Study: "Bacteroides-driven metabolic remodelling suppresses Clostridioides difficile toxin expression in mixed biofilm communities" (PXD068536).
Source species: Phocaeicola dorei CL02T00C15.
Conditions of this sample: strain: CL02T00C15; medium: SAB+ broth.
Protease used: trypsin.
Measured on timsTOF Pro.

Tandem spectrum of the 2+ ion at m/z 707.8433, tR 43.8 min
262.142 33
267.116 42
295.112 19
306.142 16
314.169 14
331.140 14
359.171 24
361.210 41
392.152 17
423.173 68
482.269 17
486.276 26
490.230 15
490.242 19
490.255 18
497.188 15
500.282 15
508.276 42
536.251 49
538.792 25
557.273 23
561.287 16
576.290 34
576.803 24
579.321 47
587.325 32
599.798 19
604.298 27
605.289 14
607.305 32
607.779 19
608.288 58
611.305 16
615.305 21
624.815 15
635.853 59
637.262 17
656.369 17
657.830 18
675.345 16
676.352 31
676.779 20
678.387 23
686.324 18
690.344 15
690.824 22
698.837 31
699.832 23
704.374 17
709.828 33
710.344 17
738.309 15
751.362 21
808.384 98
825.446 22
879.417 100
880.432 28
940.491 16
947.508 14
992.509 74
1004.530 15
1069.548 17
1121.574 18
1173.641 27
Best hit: M[Oxidation]FQLAGFDEAAAK, probability 99%
Mods: oxidation on M1 | Monoisotopic mass: 1413.6599 Da | Share of listed intensity explained: 31% | Cleavages seen: 6 of 12 | Neutral mass: 1413.672 Da
Peak annotations: {"a2": 267.116, "b2": 295.112, "b3-64": 359.171, "b3": 423.173, "b4": 536.251, "y6": 604.298, "p-18^2": 698.837, "y7": 751.362, "y8": 808.384, "y9": 879.417, "y10": 992.509}